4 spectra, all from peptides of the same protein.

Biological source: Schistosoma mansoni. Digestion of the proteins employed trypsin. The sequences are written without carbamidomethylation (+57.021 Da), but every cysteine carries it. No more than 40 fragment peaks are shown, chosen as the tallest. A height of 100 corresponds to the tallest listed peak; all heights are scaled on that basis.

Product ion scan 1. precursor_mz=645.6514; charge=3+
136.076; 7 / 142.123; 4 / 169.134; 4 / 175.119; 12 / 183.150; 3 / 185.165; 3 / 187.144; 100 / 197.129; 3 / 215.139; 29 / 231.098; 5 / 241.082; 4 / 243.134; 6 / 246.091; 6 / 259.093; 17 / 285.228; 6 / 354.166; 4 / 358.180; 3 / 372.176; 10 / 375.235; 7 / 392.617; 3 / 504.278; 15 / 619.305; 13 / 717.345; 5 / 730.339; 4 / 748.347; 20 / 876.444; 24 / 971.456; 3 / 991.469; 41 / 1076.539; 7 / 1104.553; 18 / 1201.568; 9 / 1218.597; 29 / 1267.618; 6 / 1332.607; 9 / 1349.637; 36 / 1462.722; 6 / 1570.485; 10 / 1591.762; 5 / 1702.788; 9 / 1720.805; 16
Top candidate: TLEEIMNLDKEDESLR (prob. 99%)
Identified fragments: 175.119 y1; 187.144 a2; 197.129 b2-H2O; 215.139 b2; 231.098 int. EE-CO; 241.082 int. EE-H2O; 243.134 int. LE; 246.091 int. MN; 259.093 int. EE; 354.166 int. LEE-H2O; 372.176 int. LEE; 375.235 y3; 504.278 y4; 619.305 y5; 717.345 b6; 730.339 y6-H2O; 748.347 y6; 876.444 y7; 991.469 y8; 1104.553 y9; 1201.568 y10-NH3; 1218.597 y10; 1332.607 y11-NH3; 1349.637 y11; 1462.722 y12; 1591.762 y13; 1702.788 y14-H2O; 1720.805 y14

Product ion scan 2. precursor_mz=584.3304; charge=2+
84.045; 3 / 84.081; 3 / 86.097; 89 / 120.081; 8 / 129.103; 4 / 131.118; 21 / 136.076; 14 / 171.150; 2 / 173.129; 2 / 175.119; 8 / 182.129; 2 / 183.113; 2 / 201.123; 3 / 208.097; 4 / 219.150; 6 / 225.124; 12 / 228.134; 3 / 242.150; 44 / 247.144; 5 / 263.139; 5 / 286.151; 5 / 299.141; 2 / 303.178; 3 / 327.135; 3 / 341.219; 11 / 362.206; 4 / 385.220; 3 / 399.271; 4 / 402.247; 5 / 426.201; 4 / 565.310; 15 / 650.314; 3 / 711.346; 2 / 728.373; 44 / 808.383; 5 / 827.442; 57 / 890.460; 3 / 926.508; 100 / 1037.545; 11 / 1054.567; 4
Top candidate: IQVVYYVQR (prob. 99%)
Identified fragments: 84.045 Imm-Q-NH3; 86.097 Imm-L/I; 136.076 Imm-Y; 175.119 y1; 225.124 b2-NH3; 228.134 int. QV; 242.150 b2; 263.139 int. VY; 286.151 y2-NH3; 299.141 int. YY-CO; 303.178 y2; 327.135 int. YY; 341.219 b3; 362.206 int. VVY; 385.220 y3-NH3; 402.247 y3; 426.201 int. VYY; 565.310 y4; 711.346 y5-NH3; 728.373 y5; 827.442 y6; 926.508 y7; 1037.545 y8-NH3; 1054.567 y8

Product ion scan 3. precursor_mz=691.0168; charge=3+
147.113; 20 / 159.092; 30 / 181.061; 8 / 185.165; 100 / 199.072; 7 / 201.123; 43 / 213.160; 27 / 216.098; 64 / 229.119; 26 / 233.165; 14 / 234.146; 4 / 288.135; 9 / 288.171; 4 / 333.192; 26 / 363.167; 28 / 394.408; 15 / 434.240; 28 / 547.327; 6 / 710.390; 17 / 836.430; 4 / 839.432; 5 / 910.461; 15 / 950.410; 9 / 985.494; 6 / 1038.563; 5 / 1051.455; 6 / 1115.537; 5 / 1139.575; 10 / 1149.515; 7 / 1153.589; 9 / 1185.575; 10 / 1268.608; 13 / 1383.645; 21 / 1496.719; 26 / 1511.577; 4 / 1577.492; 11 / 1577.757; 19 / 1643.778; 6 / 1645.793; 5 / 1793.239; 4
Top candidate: IVSQFIDDDKAEYITWK (prob. 99%)
Identified fragments: 147.113 y1; 159.092 Imm-W; 185.165 a2; 201.123 int. ID-CO; 213.160 b2; 216.098 int. SQ; 229.119 int. ID; 288.135 int. TW; 333.192 y2; 363.167 int. SQF; 434.240 y3; 547.327 y4; 710.390 y5; 839.432 y6; 910.461 y7; 1038.563 y8; 1153.589 y9; 1268.608 y10; 1383.645 y11; 1496.719 y12; 1643.778 y13

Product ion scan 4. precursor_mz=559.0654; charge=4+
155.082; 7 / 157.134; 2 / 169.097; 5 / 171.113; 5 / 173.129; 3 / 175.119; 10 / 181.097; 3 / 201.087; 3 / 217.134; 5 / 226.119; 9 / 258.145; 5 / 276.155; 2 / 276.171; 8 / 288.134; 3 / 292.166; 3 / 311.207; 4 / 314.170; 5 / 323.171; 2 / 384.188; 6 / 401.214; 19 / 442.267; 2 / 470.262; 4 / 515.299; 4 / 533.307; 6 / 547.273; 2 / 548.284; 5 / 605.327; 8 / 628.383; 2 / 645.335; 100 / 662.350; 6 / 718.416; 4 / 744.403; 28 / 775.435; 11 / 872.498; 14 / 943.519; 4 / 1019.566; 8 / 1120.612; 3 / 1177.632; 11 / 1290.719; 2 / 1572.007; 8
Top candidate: YKEALLGPALGTFKVPFPER (prob. 99%)
Identified fragments: 155.082 int. GP; 169.097 int. PA; 171.113 int. LG; 175.119 y1; 201.087 int. EA; 226.119 int. GPA; 258.145 int. KE; 276.171 int. FK; 292.166 b2; 314.170 int. EAL; 323.171 y5²⁺; 384.188 y3-NH3; 401.214 y3; 442.267 int. KEAL; 548.284 y4; 605.327 b5; 645.335 y5; 718.416 b6; 744.403 y6; 775.435 b7; 943.519 b9; 1019.566 y8; 1120.612 y9; 1177.632 y10; 1290.719 y11

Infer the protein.
Rho GDP-dissociation inhibitor-related (G4VK76).

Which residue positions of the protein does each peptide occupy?
TLEEIMNLDKEDESLR (26-41), YKEALLGPALGTFKVPFPER (43-62), IQVVYYVQR (107-115), IVSQFIDDDKAEYITWK (172-188).

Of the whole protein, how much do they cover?
Sequence coverage: 62/200 residues, 31%.